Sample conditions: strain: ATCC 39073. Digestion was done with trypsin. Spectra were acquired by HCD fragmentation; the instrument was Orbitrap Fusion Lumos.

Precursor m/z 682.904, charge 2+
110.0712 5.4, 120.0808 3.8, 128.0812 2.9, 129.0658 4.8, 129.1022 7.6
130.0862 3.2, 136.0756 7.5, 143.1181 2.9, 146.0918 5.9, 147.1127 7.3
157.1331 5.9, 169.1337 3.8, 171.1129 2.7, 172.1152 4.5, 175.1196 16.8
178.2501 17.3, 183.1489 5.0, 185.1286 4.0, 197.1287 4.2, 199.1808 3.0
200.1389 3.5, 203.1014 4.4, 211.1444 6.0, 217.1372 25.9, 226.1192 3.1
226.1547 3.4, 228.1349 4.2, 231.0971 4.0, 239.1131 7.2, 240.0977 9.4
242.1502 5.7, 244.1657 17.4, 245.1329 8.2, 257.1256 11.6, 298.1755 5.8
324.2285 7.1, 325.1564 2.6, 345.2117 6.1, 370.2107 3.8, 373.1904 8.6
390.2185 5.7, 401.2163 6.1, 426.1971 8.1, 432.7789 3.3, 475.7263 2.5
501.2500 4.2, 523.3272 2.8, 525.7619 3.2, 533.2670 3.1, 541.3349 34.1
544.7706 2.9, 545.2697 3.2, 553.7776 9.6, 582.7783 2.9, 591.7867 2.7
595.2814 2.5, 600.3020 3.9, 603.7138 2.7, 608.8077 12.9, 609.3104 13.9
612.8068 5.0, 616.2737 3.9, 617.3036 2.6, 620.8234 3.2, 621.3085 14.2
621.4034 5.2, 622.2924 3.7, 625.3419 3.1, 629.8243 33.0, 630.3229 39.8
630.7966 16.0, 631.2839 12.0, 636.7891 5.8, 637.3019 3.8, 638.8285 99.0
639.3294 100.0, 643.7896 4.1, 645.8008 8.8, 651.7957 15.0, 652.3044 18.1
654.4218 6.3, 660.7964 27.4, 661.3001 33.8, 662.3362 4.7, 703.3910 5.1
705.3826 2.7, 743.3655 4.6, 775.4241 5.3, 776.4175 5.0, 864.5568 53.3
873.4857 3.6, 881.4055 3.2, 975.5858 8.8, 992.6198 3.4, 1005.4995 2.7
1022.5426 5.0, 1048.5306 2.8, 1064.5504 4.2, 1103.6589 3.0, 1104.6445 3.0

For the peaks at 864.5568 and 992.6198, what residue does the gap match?
Taking the difference yields 128.0630, in agreement with glutamine (Q), residue mass 128.0586.

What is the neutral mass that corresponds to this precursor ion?
Neutral mass = 2 × (m/z − 1.00728) = 1363.793 Da.

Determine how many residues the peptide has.
12 residues in total.

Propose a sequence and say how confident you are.
MLQQPLLPVTPK, very strong, 99%

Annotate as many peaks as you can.
y1-H2O 129.1022, y1-NH3 130.0862, y1 147.1127, a2 217.1372, y2-H2O 226.1547, y2 244.1657, b2 245.1329, y3 345.2117, b3 373.1904, y8 2+ 432.7789, b4 501.2500, y5-H2O 523.3272, y5 541.3349, y6 654.4218, y8 864.5568, y9-NH3 975.5858, y9 992.6198, y10-NH3 1103.6589

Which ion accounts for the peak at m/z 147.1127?
The ion y1 accounts for m/z 147.1127: the last residue (K), charge 1+.

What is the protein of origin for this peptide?
Metallophosphoesterase (Moth_1160, Q2RJB5), residues 454 to 465; number of other genes with the same peptide: 2.

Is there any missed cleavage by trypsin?
There are none.